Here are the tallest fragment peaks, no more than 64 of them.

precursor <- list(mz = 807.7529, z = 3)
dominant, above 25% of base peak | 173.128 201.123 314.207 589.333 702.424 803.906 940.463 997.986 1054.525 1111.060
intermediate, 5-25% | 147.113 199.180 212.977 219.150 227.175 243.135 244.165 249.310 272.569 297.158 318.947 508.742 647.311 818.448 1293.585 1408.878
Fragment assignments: y1 +K 147.113; y6 589.333; y7 +I 702.424; y14 2+ 803.906; y16 2+ +C[Carbamidomethyl]L 940.463; y17 2+ +D 997.986; y18 2+ +L 1054.525; y19 2+ +L 1111.060; b2 +SL 201.123; b3 +L 314.207; a2 173.128; internal-LL-CO 199.180; internal-LL 227.175
Suggested sequence: SLLLDC[Carbamidomethyl]LYNRDEQVIANSVAK - strong
Molecular formula: C104H173N29O35S
Monoisotopic mass: 2420.2370 Da
Intensity explained: 79%

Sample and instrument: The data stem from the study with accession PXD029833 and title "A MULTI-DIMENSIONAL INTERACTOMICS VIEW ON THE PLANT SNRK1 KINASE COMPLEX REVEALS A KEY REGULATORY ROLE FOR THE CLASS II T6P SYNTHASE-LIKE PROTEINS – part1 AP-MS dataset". Sample species: Arabidopsis thaliana. For digestion, trypsin was used.